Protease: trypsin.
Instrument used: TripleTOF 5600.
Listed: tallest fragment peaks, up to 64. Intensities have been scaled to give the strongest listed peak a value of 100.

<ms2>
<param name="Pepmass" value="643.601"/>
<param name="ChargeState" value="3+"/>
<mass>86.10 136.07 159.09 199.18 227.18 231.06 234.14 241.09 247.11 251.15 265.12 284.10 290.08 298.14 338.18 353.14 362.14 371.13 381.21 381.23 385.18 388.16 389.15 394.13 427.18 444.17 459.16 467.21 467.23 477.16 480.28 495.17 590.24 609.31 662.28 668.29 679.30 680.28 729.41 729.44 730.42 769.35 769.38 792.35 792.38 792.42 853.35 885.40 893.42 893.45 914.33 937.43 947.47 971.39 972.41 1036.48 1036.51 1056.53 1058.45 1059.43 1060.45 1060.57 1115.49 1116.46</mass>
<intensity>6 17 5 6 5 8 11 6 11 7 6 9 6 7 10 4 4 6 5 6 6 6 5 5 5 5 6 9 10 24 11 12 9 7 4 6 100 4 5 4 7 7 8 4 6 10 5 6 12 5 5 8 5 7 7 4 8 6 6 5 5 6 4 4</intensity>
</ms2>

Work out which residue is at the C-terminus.
Lysine (K)

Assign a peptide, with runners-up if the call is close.
WNSPAEEGSSDC[+57.0215]EVFSK
Estimated probability: 0.99

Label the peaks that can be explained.
y2 +SK (234.14) | y3 +F (381.21) | y4 +V (480.28) | y5 +E (609.31) | y6 +C[+57.0215] (769.35) | y6²⁺ (385.18) | y8 +SD (971.39) | y9 +S (1058.45) | y10 +G (1115.49) | b3 +WNS (388.16) | b2-NH3 (284.10) | b3-NH3 (371.13) | b4-H2O (467.21) | b8-H2O (853.35) | Imm-W (159.09)

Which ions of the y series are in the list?
y2, y3, y4, y5, y6, y8, y9 and y10.